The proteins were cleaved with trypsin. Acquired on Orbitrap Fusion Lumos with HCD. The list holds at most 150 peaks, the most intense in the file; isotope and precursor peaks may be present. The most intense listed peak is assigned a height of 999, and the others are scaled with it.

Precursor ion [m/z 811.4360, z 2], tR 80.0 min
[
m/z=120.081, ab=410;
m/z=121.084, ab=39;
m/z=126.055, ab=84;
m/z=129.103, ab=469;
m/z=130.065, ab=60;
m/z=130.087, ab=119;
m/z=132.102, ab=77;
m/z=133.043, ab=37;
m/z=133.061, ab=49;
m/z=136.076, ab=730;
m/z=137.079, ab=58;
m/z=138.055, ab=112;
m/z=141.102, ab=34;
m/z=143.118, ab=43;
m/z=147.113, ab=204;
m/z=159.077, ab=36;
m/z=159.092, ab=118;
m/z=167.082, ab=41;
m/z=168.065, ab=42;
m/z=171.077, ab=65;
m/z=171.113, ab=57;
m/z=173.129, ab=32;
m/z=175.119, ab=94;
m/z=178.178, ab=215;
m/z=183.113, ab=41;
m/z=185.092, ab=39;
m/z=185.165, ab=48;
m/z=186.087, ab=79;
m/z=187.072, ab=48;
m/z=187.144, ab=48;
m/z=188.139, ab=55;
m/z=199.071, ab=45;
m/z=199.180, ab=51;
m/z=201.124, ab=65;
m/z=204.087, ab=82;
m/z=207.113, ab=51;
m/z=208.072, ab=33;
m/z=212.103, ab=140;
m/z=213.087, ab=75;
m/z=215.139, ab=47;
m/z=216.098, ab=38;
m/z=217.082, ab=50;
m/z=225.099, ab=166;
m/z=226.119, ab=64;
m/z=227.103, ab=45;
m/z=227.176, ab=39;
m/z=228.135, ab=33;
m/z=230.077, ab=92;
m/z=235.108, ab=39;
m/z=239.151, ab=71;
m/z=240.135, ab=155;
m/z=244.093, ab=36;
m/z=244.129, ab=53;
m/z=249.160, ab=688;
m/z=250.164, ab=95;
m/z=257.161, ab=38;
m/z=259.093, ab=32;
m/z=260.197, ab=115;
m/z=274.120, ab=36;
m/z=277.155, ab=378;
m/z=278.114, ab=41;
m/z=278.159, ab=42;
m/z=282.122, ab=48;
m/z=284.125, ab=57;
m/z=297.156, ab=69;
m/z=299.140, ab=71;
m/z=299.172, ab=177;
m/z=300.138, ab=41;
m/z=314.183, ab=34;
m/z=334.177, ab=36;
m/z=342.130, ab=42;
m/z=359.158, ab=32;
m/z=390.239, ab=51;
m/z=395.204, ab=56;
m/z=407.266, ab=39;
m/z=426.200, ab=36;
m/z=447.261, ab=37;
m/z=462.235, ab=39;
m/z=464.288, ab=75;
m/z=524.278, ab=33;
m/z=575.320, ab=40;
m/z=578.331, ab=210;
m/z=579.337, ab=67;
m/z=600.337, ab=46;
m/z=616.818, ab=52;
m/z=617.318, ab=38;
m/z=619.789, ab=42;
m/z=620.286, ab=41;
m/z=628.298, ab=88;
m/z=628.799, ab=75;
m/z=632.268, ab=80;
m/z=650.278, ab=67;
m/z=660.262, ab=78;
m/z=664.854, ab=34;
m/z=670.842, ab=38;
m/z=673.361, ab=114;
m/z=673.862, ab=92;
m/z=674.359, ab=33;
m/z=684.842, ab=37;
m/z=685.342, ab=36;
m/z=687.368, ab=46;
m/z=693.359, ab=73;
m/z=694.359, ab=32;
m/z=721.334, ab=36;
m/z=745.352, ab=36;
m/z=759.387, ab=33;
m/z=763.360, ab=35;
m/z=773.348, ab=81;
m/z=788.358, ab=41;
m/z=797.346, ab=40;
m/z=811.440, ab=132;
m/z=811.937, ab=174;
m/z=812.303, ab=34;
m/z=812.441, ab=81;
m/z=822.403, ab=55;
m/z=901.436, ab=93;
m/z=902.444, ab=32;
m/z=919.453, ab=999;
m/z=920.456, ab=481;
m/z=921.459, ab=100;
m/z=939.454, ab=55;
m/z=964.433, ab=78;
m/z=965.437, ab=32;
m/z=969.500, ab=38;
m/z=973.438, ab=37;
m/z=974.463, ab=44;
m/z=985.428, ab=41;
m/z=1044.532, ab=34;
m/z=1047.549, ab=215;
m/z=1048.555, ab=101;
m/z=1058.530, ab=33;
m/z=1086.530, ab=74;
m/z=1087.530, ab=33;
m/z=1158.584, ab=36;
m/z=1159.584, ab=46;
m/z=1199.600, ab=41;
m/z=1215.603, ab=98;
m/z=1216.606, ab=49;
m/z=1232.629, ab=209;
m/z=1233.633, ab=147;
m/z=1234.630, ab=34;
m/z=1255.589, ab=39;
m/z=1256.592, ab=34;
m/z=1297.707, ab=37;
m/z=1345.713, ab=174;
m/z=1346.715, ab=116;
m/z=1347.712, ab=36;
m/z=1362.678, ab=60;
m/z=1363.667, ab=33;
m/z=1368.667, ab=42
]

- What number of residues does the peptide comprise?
  15 residues.

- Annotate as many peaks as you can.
  147.113 y1, 260.197 y2, 407.266 y3, 464.288 y4, 578.331 y6, 693.359 y7, 822.403 y8, 919.453 y9, 1047.549 y10, 524.278 y10^2, 1232.629 y12, 616.818 y12^2, 1345.713 y13, 673.361 y13^2, 277.155 b2, 390.239 b3, 447.261 b4, 575.320 b5, 1044.532 b9, 1158.584 b11, 1215.603 b12, 1362.678 b13, 129.103 y1-H2O, 130.087 y1-NH3, 901.436 y9-H2O, 664.854 y13-NH3^2, 249.160 a2, 811.440 parent^2, 143.118 internal-LG-CO, 171.113 internal-LG, 186.087 internal-GQ, 199.180 internal-IL-CO, 227.103 internal-PE, 227.176 internal-IL, 230.077 internal-DGG, 257.161 internal-QK, 299.172 internal-LGQ, 314.183 internal-GQK, 342.130 internal-PED, 120.081 imm F, 136.076 imm Y, 121.084 imm F isotope, 137.079 imm Y isotope, 250.164 a2 isotope, 278.159 b2 isotope, 579.337 y6 isotope, 617.318 y12^2 isotope, 673.862 y13^2 isotope, 674.359 y13^2 2nd isotope, 694.359 y7 isotope, 811.937 parent^2 isotope, 812.441 parent^2 2nd isotope, 902.444 y9-H2O isotope, 920.456 y9 isotope, 921.459 y9 2nd isotope, 1048.555 y10 isotope, 1159.584 b11 isotope, 1216.606 b12 isotope, 1233.633 y12 isotope, 1234.630 y12 2nd isotope, 1346.715 y13 isotope, 1347.712 y13 2nd isotope

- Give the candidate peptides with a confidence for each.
  YILGQKPEDGGGFLK 99%